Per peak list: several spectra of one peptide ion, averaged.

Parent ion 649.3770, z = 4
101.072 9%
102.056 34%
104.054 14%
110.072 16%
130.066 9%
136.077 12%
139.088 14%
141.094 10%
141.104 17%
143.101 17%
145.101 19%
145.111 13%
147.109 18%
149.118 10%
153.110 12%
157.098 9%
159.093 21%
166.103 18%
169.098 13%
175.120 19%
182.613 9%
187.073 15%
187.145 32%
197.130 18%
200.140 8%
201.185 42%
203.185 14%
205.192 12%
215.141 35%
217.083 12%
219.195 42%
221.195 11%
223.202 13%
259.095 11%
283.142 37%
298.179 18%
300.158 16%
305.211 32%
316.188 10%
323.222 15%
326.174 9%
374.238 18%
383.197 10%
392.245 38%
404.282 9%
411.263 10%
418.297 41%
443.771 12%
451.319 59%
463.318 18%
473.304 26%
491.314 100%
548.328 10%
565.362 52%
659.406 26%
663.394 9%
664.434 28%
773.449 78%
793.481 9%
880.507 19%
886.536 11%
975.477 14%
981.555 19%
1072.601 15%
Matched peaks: 451.319 is y1 | 565.362 is y2 | 664.434 is y3 | 793.481 is y4 | 880.507 is y5 | 981.555 is y6 | 392.245 is b1 | 491.314 is b2 | 659.406 is b4 | 773.449 is b5 | 886.536 is b6 | 1072.601 is b8 | 473.304 is b2-H2O | 463.318 is a2 | 283.142 is int. PAN | 298.179 is int. TLT-H2O | 300.158 is int. IGE | 316.188 is int. TLT | 102.056 is imm(E) | 305.211 is cleaved tag
ID: [iTRAQ8plex]-SVPANIGELTLTLTSEVNK[iTRAQ8plex] - 99%
Molecular formula: C100[13C]14H196N28[15N]2O37 | Monoisotopic mass: 2593.4788 Da | Protein: Maltose operon periplasmic protein (malM, P03841) | Residues: 84-102 | Order not fixed by the main ion series: P3-A4, G7-E8, L9-L13

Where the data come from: The biological source of the sample is Escherichia coli. For these spectra the fragmentation method was HCD.